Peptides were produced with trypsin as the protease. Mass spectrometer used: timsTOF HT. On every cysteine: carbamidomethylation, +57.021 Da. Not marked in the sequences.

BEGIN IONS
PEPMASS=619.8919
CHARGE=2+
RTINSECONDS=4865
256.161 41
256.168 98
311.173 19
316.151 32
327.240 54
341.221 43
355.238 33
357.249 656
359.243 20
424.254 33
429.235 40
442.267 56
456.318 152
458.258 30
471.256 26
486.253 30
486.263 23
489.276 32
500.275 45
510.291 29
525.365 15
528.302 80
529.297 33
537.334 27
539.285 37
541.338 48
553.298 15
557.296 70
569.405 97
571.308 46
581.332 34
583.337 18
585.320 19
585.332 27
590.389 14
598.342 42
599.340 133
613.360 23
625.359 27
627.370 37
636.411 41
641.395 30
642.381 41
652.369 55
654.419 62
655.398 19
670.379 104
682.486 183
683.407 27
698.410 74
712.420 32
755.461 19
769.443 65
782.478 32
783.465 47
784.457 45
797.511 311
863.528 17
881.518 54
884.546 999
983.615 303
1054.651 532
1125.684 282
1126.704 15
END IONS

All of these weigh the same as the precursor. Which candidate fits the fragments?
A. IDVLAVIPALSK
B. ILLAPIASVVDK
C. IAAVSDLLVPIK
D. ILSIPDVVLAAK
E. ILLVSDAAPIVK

Answer: C
b and y ion matches: 1 for A, 1 for B, 15 for C, 1 for D and 5 for E.

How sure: confident
Assigned peaks: 256.168: b3, 316.151: internal SDL, 327.240: a4, 355.238: b4, 357.249: y3, 424.254: b5-H2O, 429.235: internal SDLL, 442.267: b5, 456.318: y4, 529.297: a6, 539.285: b6-H2O, 557.296: b6, 569.405: y5, 642.381: a7, 652.369: b7-H2O, 670.379: b7, 682.486: y6, 783.465: b8, 797.511: y7, 884.546: y8, 983.615: y9, 1054.651: y10, 1125.684: y11